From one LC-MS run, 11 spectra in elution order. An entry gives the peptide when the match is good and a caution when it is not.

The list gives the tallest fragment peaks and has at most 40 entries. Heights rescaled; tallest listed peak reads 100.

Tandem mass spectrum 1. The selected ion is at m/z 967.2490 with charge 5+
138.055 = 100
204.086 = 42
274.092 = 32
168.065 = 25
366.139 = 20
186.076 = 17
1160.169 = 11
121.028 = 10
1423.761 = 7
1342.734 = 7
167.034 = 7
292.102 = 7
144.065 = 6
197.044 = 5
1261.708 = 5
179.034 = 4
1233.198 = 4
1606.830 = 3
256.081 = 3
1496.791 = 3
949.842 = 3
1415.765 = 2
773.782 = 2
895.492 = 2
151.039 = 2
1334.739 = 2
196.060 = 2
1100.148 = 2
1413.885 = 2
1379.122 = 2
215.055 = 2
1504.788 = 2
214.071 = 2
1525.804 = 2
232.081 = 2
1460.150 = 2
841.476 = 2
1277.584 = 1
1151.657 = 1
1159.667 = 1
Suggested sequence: unidentified
Neutral mass: 4831.209 Da

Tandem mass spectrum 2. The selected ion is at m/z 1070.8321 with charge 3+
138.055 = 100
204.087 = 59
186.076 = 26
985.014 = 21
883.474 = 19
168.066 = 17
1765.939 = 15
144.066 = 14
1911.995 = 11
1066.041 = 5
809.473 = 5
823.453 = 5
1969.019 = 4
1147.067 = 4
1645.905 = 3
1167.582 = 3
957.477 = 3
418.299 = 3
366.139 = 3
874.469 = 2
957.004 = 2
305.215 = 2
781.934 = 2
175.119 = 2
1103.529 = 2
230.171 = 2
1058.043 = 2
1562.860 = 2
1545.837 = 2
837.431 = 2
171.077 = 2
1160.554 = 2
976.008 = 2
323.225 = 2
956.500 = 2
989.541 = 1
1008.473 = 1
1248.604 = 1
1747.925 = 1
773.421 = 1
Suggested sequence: [+304.2071]-LYLDHNN[+1647.6132]LTR
Est. probability: 90%
PTMs: a TMTpro tag on the N-terminus and an N-glycan of composition HexNAc5Hex3Fuc1 on N7
Error: +2.3 ppm
Protein match: Fibromodulin (FMOD, Q06828)
Neutral mass: 3209.474 Da
Interpreted peaks: 138.055: HexNAc fragment oxonium, 204.087: HexNAc oxonium, 186.076: HexNAc-H2O oxonium, 985.014: Y2^2+, 883.474: Y1^2+, 168.066: HexNAc-2H2O oxonium, 1765.939: Y1, 144.066: HexNAc fragment oxonium, 1911.995: Y1+Fuc, 1066.041: Y3^2+, 809.473: b4, 1969.019: Y2, 1147.067: Y4^2+, 418.299: b1, 366.139: HexHexNAc oxonium, 957.004: Y1+Fuc^2+ iso1, 305.215: intact tag, 781.934: Y0^2+, 175.119: y1, 1058.043: Y2+Fuc^2+, 1562.860: Y0, 956.500: Y1+Fuc^2+

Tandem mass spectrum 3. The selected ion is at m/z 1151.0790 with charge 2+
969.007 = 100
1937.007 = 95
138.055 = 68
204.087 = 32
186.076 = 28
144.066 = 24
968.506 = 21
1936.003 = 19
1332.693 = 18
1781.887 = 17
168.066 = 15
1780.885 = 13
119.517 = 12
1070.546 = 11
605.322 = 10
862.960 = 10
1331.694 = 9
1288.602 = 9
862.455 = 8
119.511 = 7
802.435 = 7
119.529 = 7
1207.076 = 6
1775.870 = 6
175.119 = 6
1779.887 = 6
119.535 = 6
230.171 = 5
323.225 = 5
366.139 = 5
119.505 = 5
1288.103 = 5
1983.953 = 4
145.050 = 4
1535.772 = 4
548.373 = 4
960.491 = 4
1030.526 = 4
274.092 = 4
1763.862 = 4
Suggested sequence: no reliable match
Neutral mass: 2300.143 Da

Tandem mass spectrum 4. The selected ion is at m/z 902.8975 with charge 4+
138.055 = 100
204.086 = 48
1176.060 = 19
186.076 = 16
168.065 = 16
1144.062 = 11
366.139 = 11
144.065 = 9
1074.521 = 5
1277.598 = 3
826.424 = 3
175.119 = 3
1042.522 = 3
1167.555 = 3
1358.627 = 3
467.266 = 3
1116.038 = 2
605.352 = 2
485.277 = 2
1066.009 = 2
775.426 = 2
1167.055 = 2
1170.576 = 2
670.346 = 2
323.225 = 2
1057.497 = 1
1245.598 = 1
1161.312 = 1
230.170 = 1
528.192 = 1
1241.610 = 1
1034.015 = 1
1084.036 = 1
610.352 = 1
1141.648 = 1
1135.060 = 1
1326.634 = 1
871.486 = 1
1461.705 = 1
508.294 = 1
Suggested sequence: [+304.2071]-GTFTDC[+57.0215]ALAN[+1460.5288]M[+15.9949]TEQIR
Est. probability: 90%
PTMs: a TMTpro tag on the N-terminus, carbamidomethylation on C6, an N-glycan of composition HexNAc4Hex4 on N10 and oxidation on M11
Error: +0.3 ppm
Protein match: Collagen alpha-2(VI) chain (COL6A2, P12110)
Neutral mass: 3607.561 Da
Interpreted peaks: 138.055: HexNAc fragment oxonium, 204.086: HexNAc oxonium, 1176.060: Y1^2+, 186.076: HexNAc-H2O oxonium, 168.065: HexNAc-2H2O oxonium, 366.139: HexHexNAc oxonium, 144.065: HexNAc fragment oxonium, 1074.521: y9-NH3, 1277.598: Y2^2+, 826.424: b5, 175.119: y1, 1358.627: Y3^2+, 1170.576: b8, 1057.497: b7, 528.192: Hex2HexNAc oxonium, 1241.610: b9, 610.352: b3

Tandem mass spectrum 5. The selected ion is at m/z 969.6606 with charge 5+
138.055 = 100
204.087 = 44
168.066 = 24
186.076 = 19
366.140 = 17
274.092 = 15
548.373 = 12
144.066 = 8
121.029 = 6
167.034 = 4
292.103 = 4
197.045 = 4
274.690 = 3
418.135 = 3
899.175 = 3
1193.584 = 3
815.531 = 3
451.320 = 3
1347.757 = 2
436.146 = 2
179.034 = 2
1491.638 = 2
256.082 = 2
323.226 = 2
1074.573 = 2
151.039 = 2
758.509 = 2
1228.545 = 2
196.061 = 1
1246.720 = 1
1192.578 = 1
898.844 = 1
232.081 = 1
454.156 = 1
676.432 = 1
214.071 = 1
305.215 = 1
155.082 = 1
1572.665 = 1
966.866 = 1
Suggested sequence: [+304.2071]-LHINHNNLTESVGPLPK[+304.2071] with an N-glycan of about 2353 Da, composition not settled
Est. probability: 90%
Neutral mass: 4843.267 Da
Interpreted peaks: 138.055: HexNAc fragment oxonium, 204.087: HexNAc oxonium, 168.066: HexNAc-2H2O oxonium, 186.076: HexNAc-H2O oxonium, 366.140: HexHexNAc oxonium, 548.373: y2, 144.066: HexNAc fragment oxonium, 274.690: y2^2+, 899.175: Y1^3+ iso1, 815.531: y5, 451.320: y1, 1347.757: Y1^2+, 1074.573: Y4^3+, 758.509: y4, 898.844: Y1^3+, 305.215: intact tag, 155.082: internal GP

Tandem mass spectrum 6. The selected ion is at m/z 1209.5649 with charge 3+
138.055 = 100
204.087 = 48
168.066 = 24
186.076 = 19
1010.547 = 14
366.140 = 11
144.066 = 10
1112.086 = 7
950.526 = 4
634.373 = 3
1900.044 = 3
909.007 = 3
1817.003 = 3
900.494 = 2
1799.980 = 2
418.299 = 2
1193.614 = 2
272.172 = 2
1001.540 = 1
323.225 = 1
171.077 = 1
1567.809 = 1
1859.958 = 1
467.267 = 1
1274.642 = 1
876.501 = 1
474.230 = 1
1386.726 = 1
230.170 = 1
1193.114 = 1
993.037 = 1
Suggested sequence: [+304.2071]-ITDIENGSLANIPR, glycosylated (about 1810 Da of glycan, composition uncertain)
Est. probability: 90%
Neutral mass: 3625.673 Da
Interpreted peaks: 138.055: HexNAc fragment oxonium, 204.087: HexNAc oxonium, 168.066: HexNAc-2H2O oxonium, 186.076: HexNAc-H2O oxonium, 1010.547: Y1^2+, 366.140: HexHexNAc oxonium, 144.066: HexNAc fragment oxonium, 1112.086: Y2^2+, 634.373: b3, 909.007: Y0^2+, 1817.003: Y0, 418.299: b1, 1193.614: Y3^2+ iso1, 272.172: y2, 876.501: b5, 1193.114: Y3^2+

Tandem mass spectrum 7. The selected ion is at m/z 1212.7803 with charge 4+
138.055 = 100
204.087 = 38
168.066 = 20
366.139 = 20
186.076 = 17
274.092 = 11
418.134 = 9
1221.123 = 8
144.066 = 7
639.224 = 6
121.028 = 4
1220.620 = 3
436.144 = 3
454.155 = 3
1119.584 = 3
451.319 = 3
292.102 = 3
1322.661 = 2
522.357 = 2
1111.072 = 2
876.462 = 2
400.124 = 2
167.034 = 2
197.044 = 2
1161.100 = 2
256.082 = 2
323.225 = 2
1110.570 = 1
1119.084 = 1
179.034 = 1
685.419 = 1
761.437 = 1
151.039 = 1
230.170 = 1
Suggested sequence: [+304.2071]-VDLEDFEN[+2610.9312]NTAYAK[+304.2071]
Est. probability: 90%
PTMs: a TMTpro tag on the N-terminus, an N-glycan of composition HexNAc6Hex5NeuAc2 on N8 and a TMTpro tag on K14
Error: +2.1 ppm
Protein match: Microfibril-associated glycoprotein 4 (MFAP4, P55083)
Neutral mass: 4847.092 Da
Interpreted peaks: 138.055: HexNAc fragment oxonium, 204.087: HexNAc oxonium, 168.066: HexNAc-2H2O oxonium, 366.139: HexHexNAc oxonium, 186.076: HexNAc-H2O oxonium, 274.092: NeuAc-H2O oxonium, 1221.123: Y1^2+ iso1, 144.066: HexNAc fragment oxonium, 1220.620: Y1^2+, 1119.584: Y0^2+ iso1, 451.319: y1, 292.102: NeuAc oxonium, 522.357: y2, 876.462: b5, 1119.084: Y0^2+, 685.419: y3, 761.437: b4

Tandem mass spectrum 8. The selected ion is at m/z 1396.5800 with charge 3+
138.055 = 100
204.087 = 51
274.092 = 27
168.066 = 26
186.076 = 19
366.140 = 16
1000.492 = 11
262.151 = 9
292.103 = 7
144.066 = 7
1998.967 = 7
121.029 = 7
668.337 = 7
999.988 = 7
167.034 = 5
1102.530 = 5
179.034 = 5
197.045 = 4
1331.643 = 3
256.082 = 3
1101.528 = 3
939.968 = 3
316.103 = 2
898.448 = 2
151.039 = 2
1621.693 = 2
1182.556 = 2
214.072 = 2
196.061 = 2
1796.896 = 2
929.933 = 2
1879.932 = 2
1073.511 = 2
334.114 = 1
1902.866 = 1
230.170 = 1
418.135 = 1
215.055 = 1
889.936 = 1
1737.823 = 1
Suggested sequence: [+304.2071]-FENQTGFPPPDSR with an N-glycan of about 2392 Da, composition not settled
Est. probability: 90%
Neutral mass: 4186.718 Da
Interpreted peaks: 138.055: HexNAc fragment oxonium, 204.087: HexNAc oxonium, 274.092: NeuAc-H2O oxonium, 168.066: HexNAc-2H2O oxonium, 186.076: HexNAc-H2O oxonium, 366.140: HexHexNAc oxonium, 1000.492: Y1^2+ iso1, 262.151: y2, 292.103: NeuAc oxonium, 144.066: HexNAc fragment oxonium, 1998.967: Y1, 668.337: y6, 999.988: Y1^2+, 1101.528: y10, 898.448: Y0^2+, 1182.556: Y3^2+

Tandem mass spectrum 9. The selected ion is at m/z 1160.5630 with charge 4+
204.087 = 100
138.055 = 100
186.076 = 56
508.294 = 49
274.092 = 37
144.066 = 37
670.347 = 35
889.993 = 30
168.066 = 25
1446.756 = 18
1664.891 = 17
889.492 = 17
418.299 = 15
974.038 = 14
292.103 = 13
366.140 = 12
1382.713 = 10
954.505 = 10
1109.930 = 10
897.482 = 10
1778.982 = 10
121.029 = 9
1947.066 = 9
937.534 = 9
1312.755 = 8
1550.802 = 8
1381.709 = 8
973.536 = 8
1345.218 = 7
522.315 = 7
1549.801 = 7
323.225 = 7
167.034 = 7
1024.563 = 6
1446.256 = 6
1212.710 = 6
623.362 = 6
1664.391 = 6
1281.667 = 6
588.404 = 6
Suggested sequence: unidentified
Neutral mass: 4638.223 Da

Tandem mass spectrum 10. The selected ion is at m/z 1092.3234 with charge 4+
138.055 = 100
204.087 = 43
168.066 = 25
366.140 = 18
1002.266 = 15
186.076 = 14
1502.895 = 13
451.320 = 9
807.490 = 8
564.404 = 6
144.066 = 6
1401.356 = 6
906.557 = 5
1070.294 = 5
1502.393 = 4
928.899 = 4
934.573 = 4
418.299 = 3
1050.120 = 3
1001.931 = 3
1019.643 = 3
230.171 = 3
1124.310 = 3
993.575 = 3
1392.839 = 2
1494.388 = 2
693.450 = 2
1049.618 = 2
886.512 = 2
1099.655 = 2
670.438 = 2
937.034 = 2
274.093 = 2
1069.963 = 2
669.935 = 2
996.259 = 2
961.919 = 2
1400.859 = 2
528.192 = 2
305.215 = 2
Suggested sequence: [+304.2071]-IFLK[+304.2071]EVN[+1565.5601]DTLLVNELK[+304.2071]
Est. probability: 90%
PTMs: a TMTpro tag on the N-terminus, a TMTpro tag on K4, an N-glycan of composition HexNAc3Hex5Fuc1 on N7 and a TMTpro tag on K16
Error: +2.6 ppm
Protein match: Periostin (POSTN, Q15063)
Neutral mass: 4365.264 Da
Interpreted peaks: 138.055: HexNAc fragment oxonium, 204.087: HexNAc oxonium, 168.066: HexNAc-2H2O oxonium, 366.140: HexHexNAc oxonium, 186.076: HexNAc-H2O oxonium, 1502.895: Y1^2+ iso1, 451.320: y1, 807.490: y4, 564.404: y2, 144.066: HexNAc fragment oxonium, 1401.356: Y0^2+ iso1, 906.557: y5, 1502.393: Y1^2+, 418.299: b1, 1001.931: Y1^3+, 1019.643: y6, 693.450: y3, 670.438: b6^2+ iso1, 669.935: b6^2+, 1400.859: Y0^2+, 528.192: Hex2HexNAc oxonium, 305.215: intact tag

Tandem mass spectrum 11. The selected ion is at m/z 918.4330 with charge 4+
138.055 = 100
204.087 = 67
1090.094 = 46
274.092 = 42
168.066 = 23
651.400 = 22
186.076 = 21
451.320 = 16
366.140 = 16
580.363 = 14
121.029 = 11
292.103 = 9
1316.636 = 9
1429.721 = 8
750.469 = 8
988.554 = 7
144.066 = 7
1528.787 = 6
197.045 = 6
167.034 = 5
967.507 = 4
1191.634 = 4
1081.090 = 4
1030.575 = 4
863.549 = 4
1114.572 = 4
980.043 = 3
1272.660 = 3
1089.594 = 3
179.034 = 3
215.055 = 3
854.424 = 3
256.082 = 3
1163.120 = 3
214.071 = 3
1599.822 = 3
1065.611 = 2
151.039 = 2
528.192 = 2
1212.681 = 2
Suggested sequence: [+304.2071]-N[+1694.6027]MTLFSDLVAEK[+304.2071]
Est. probability: 90%
PTMs: a TMTpro tag on the N-terminus, an N-glycan of composition HexNAc3Hex4Fuc1NeuAc1 on N1 and a TMTpro tag on K12
Error: +1.5 ppm
Protein match: Collagen alpha-2(VI) chain (COL6A2, P12110)
Neutral mass: 3669.703 Da
Interpreted peaks: 138.055: HexNAc fragment oxonium, 204.087: HexNAc oxonium, 1090.094: Y1^2+, 274.092: NeuAc-H2O oxonium, 168.066: HexNAc-2H2O oxonium, 651.400: y3, 186.076: HexNAc-H2O oxonium, 451.320: y1, 366.140: HexHexNAc oxonium, 580.363: y2, 292.103: NeuAc oxonium, 750.469: y4, 988.554: Y0^2+, 144.066: HexNAc fragment oxonium, 1191.634: Y2^2+, 863.549: y5, 1272.660: Y3^2+, 1163.120: Y1+Fuc^2+, 1065.611: y7, 528.192: Hex2HexNAc oxonium, 1212.681: y8

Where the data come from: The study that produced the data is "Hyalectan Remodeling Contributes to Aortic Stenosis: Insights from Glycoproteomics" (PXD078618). The biological source of the sample is Homo sapiens. Sample details: material: aortic valve leaflet; extract: guanidine HCl extract, glycopeptide enriched (HILIC-Z); multiplexed groups: control valve, noncalcified and calcified regions of diseased valve, pooled reference. Proteins were cut into peptides with trypsin. Spectra were acquired by HCD fragmentation; the instrument was Orbitrap Ascend.